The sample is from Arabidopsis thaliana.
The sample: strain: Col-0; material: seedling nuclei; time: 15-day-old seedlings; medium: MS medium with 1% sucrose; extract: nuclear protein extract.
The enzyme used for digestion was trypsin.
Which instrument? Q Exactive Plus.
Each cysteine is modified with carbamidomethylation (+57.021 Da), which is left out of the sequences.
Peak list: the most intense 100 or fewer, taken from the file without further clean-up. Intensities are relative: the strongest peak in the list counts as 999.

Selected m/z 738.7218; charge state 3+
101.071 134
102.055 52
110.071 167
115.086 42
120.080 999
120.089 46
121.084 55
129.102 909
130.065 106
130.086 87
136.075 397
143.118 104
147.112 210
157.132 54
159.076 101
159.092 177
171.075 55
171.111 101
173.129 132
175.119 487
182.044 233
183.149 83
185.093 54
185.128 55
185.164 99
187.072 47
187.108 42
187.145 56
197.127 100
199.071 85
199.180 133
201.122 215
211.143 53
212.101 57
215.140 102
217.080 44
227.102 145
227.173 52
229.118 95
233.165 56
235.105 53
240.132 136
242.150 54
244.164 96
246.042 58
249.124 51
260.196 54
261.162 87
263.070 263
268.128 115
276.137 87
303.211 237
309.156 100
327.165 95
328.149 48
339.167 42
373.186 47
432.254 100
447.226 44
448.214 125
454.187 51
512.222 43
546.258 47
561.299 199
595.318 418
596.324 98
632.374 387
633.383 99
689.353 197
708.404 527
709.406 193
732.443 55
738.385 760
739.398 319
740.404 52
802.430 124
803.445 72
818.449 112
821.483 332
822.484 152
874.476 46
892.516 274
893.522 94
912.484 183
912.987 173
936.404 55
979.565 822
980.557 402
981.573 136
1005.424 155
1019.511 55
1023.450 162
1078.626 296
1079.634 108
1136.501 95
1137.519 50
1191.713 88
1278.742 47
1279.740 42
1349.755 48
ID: DM[Oxidation]KPETFASLVSAILYEKR
ID confidence: 99%
Modifications: oxidation on M2
Precursor mass error: +1.5 ppm
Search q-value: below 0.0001
Neutral mass: 2213.144 Da
Order taken from the database: D1-M2, P4-F7
Annotation: 102.055 -> immonium E; 120.080 -> immonium F; 121.084 -> immonium F iso1; 136.075 -> immonium Y; 157.132 -> internal AI-CO; 159.076 -> internal AS; 173.129 -> internal SL-CO; 175.119 -> y1; 185.128 -> internal AI; 187.108 -> internal VS; 199.071 -> b2-CH4SO; 199.180 -> internal IL-CO; 201.122 -> internal SL; 227.102 -> internal PE; 227.173 -> internal IL; 249.124 -> internal TF; 263.070 -> b2; 276.137 -> internal M[Oxidation]K; 303.211 -> y2; 327.165 -> b3-CH4SO; 328.149 -> internal PET; 432.254 -> y3; 512.222 -> b9++; 546.258 -> internal PETFA; 595.318 -> y4; 596.324 -> y4 iso1; 708.404 -> y5; 709.406 -> y5 iso1; 821.483 -> y6; 822.484 -> y6 iso1; 892.516 -> y7; 893.522 -> y7 iso1; 912.484 -> y16++; 912.987 -> y16++ iso1; 936.404 -> b8; 979.565 -> y8; 1005.424 -> b9-H2O; 1023.450 -> b9; 1078.626 -> y9; 1079.634 -> y9 iso1; 1191.713 -> y10; 1278.742 -> y11; 1279.740 -> y11 iso1; 1349.755 -> y12